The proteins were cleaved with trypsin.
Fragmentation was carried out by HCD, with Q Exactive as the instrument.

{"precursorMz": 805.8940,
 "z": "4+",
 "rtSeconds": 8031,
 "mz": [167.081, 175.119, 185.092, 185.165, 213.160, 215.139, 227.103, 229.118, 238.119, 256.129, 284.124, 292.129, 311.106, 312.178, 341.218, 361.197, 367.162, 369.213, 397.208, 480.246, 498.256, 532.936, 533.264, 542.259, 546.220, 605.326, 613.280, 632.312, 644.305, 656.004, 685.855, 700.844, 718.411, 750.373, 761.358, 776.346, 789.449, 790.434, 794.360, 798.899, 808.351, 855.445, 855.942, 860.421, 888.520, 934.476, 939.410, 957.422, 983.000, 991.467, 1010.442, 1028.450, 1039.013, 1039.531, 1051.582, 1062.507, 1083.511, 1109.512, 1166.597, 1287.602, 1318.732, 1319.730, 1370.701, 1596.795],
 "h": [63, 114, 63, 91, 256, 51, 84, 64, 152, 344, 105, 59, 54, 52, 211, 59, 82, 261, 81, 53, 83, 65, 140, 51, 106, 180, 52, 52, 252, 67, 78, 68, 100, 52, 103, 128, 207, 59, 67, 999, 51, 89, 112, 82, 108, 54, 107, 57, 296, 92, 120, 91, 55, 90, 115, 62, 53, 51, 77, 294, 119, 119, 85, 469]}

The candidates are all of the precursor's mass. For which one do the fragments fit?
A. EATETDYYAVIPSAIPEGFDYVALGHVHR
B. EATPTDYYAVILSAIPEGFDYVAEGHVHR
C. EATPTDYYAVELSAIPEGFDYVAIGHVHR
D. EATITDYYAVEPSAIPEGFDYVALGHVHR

(D)

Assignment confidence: very high, 99%
Fragment ions:
- y14++, 798.899
- y14+, 1596.795
- int PSA, 256.129
- y18++, 983.000
- int PSAI, 369.213
- int VALG, 341.218
- y7+, 789.449
- y5+, 605.326
- int PSA-H2O, 238.119
- b7-H2O+, 776.346
- b9-H2O+, 1010.442
- y9+, 1051.582
- y1+, 175.119
- y15++ isotope, 855.942
- y8+, 888.520
- b8-H2O+, 939.410
- int PEGFD, 546.220
- b3-H2O+, 284.124
- y6+, 718.411
- b9+, 1028.450
- y15++, 855.445
- y12+, 1370.701
- int EP, 227.103
- b5-H2O+, 498.256
- b4-H2O+, 397.208
- y12++, 685.855
- y10+, 1166.597
- b7+, 794.360
- y14+++, 532.936
- int VE, 229.118
- int PS-H2O, 167.081
- int PS, 185.092
- b8+, 957.422
- y19-NH3++, 1039.013
- y17++, 934.476
- y2+, 312.178
- b6-H2O+, 613.280
- y13++, 750.373
- int TI, 215.139
- b10-H2O+, 1109.512